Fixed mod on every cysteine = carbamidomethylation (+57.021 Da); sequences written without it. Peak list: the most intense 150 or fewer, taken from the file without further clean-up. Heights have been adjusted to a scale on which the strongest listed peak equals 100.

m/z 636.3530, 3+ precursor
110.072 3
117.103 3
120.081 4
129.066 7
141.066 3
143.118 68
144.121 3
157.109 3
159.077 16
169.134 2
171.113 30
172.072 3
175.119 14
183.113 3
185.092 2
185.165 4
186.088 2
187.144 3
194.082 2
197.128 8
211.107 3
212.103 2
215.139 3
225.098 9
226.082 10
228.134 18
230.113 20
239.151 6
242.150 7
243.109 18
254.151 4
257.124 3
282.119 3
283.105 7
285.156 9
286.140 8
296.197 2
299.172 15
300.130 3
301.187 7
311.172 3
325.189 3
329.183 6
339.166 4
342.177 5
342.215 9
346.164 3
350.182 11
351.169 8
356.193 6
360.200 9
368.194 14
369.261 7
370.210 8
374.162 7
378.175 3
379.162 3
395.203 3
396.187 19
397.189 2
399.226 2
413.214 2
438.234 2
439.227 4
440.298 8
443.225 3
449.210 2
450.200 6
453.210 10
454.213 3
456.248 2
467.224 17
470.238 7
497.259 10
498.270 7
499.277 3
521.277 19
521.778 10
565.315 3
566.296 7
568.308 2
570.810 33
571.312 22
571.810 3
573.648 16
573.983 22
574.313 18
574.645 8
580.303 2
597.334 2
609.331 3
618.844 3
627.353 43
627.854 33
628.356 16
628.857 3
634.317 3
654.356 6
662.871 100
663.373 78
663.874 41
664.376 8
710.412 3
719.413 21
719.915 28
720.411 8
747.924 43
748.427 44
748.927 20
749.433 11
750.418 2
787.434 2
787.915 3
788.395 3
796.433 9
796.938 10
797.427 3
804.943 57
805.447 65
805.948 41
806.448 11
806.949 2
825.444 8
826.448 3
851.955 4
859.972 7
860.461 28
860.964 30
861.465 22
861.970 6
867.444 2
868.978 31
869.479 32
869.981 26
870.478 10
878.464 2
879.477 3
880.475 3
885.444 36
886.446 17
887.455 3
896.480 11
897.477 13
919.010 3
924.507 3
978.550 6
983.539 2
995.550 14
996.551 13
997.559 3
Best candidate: AVQNGLALVRPPGHHGQR, 99%
Modified residues: none; Share of listed intensity explained: 75%; Source protein: Polyamine deacetylase HDAC10 (HDAC10, Q969S8); Measured neutral mass: 1906.037 Da; Stretches of unproven order: A1-V2, P12-G13, G16-Q17
Assignments: y1 (175.119), y3 (360.200), y4 (497.259), y5 (634.317), y7 (788.395), y8 (885.444), y8++ (443.225), y9++ (521.277), y10++ (570.810), y11++ (627.353), y12++ (662.871), y13++ (719.413), y14++ (747.924), y15++ (804.943), y16++ (868.978), b2 (171.113), b3 (299.172), b4 (413.214), b5 (470.238), b7 (654.356), y1-H2O (157.109), y11-NH3++ (618.844), y15-NH3++ (796.433), y16-NH3++ (860.461), b4-H2O (395.203), b4-NH3 (396.187), b5-NH3 (453.210), b6-H2O (565.315), b6-NH3 (566.296), b8-NH3 (750.418), a2 (143.118), internal-NG (172.072), internal-GQ (186.088), internal-VQ (228.134), internal-GLA (242.150), internal-QN (243.109), internal-NGL (285.156), internal-QNG (300.130), internal-VQN (342.177), internal-NGLA (356.193), internal-LVR (369.261), internal-ALVR (440.298), imm. H (110.072), a2 iso1 (144.121), b4-NH3 iso1 (397.189), b5-NH3 iso1 (454.213), y9++ iso1 (521.778), y10++ iso1 (571.312), y10++ iso2 (571.810), y11++ iso1 (627.854), y11++ iso2 (628.356), y11++ iso3 (628.857), y12++ iso1 (663.373), y12++ iso2 (663.874), y12++ iso3 (664.376), y13++ iso1 (719.915), y13++ iso2 (720.411), y14++ iso1 (748.427), y14++ iso2 (748.927), y14++ iso3 (749.433), y15-NH3++ iso1 (796.938), y15++ iso1 (805.447), y15++ iso2 (805.948), y15++ iso3 (806.448), y16-NH3++ iso1 (860.964), y16-NH3++ iso2 (861.465), y16-NH3++ iso3 (861.970), y16++ iso1 (869.479), y16++ iso2 (869.981), y16++ iso3 (870.478), y8 iso1 (886.446), y8 iso2 (887.455)

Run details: Sample from Homo sapiens. The peptide ions were fragmented by HCD.